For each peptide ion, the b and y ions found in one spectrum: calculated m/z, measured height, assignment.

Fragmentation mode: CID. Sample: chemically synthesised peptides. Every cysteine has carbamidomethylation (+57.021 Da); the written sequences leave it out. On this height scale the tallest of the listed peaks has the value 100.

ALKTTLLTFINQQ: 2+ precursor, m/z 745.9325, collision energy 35
275.135;9% [y2] 313.223;4% [b3] 371.247;2% [b7^2+] 389.178;49% [y3] 414.271;5% [b4]
495.305;1% [b9^2+] 502.262;29% [y4] 515.319;12% [b5] 551.847;1% [b10^2+] 608.869;2% [b11^2+]
628.403;58% [b6] 649.330;95% [y5] 653.872;14% [y11^2+] 672.898;20% [b12^2+] 710.414;4% [y12^2+]
741.487;1% [b7] 750.378;53% [y6] 842.535;100% [b8] 863.462;61% [y7] 976.546;18% [y8]
989.603;42% [b9] 1077.594;7% [y9] 1102.687;89% [b10] 1178.642;18% [y10] 1216.730;25% [b11]
1306.737;3% [y11] 1344.789;28% [b12] 1419.821;1% [y12]

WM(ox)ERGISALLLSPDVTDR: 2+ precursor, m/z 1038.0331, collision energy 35
334.122;1% [b2] 391.194;7% [y3] 463.165;1% [b3] 490.262;100% [y4] 508.275;1% [y9^2+]
587.308;3% [b10^2+] 600.335;7% [y11^2+] 605.289;8% [y5] 619.266;7% [b4] 676.287;4% [b5]
687.366;1% [b12^2+] 700.393;6% [y13^2+] 702.342;24% [y6] 789.371;26% [b6] 789.374;26% [y7]
793.406;5% [b14^2+] 806.954;36% [y15^2+] 871.476;21% [y16^2+] 876.403;7% [b7] 893.464;4% [b16^2+]
902.458;18% [y8] 944.993;9% [y17^2+] 947.440;10% [b8] 1015.542;39% [y9] 1060.524;4% [b9]
1128.626;16% [y10] 1173.609;7% [b10] 1199.663;10% [y11] 1286.693;26% [b11] 1286.695;26% [y12]
1373.725;10% [b12] 1399.779;5% [y13] 1456.801;20% [y14] 1470.777;3% [b13] 1585.804;62% [b14]
1684.873;5% [b15] 1741.944;1% [y16] 1785.920;2% [b16] 1900.947;50% [b17]

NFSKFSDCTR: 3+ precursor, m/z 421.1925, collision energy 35
175.119;10% [y1] 218.602;4% [y3^2+] 239.126;1% [b4^2+] 262.119;15% [b2] 276.116;11% [y4^2+]
276.167;11% [y2] 319.632;4% [y5^2+] 349.151;5% [b3] 356.177;6% [b6^2+] 393.166;17% [y6^2+]
413.690;13% [b7^2+] 436.197;6% [y3] 457.213;9% [y7^2+] 477.246;4% [b4] 493.705;8% [b8^2+]
500.729;100% [y8^2+] 544.229;5% [b9^2+] 551.224;4% [y4] 574.264;19% [y9^2+] 624.314;1% [b5]
638.256;2% [y5] 711.346;2% [b6] 785.325;1% [y6] 986.404;1% [b8]